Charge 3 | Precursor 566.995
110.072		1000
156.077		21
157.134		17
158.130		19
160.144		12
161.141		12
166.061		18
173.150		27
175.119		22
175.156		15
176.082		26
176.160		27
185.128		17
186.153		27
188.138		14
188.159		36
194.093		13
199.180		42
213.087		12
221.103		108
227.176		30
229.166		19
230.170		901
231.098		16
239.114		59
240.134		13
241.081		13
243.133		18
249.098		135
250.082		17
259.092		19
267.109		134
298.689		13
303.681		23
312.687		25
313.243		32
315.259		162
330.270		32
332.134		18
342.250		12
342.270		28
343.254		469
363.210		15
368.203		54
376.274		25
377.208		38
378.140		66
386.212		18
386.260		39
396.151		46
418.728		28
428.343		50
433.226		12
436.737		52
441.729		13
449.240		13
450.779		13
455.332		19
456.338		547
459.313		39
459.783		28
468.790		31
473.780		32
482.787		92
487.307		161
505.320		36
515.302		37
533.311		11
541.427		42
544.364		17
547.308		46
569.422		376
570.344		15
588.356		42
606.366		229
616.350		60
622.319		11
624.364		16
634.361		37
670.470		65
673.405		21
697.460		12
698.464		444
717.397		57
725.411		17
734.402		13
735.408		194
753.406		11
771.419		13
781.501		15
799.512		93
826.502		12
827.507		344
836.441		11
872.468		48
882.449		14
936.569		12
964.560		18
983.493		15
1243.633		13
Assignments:
Imm-H	110.07
int(LL-CO)	199.18
int(LL)	227.18
whole tag	230.17
y2-H2O	231.10
int(EH-CO)	239.11
int(EE-H2O)	241.08
int(LE)	243.13
int(EH-H2O)	249.10
int(EE)	259.09
int(EH)	267.11
a1	315.26
b1	343.25
int(EEH-H2O)	378.14
int(EEH)	396.15
a2	428.34
y5(2+)	436.74
b2	456.34
int(EK(+229.16)-CO)	459.31
b6-H2O(2+)	473.78
b6(2+)	482.79
int(EK(+229.16))	487.31
a3	541.43
b7(2+)	547.31
b3	569.42
y3-H2O	588.36
y3	606.37
int(EK(+229.16)E)	616.35
y8(2+)	622.32
int(HEK(+229.16))	624.36
a4	670.47
b4	698.46
y4-H2O	717.40
y4	735.41
int(EHEK(+229.16))	753.41
a5	799.51
b5	827.51
y5	872.47
a6	936.57
b6	964.56
y6-H2O	983.49
y8	1243.63
Likeliest peptide: (+229.16)-ILLEEHEK(+229.16)ET (confidence 99%)
Elemental formula: C70[13C]8H129N15[15N]2O24
Calculated monoisotopic mass: 1697.9605 Da
Bonds covered: 7 of 9
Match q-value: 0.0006
Precursor neutral mass: 1697.963 Da
Peptide ends: one end was not made by the enzyme
Residues whose order the peaks leave open: K8-T10

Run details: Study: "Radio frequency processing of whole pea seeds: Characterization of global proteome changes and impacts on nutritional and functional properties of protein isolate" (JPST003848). The specimen is from Lathyrus oleraceus subsp. oleraceus. Experimental condition: material: seed protein isolate. The proteins were cleaved with trypsin. Acquired on Q Exactive with HCD.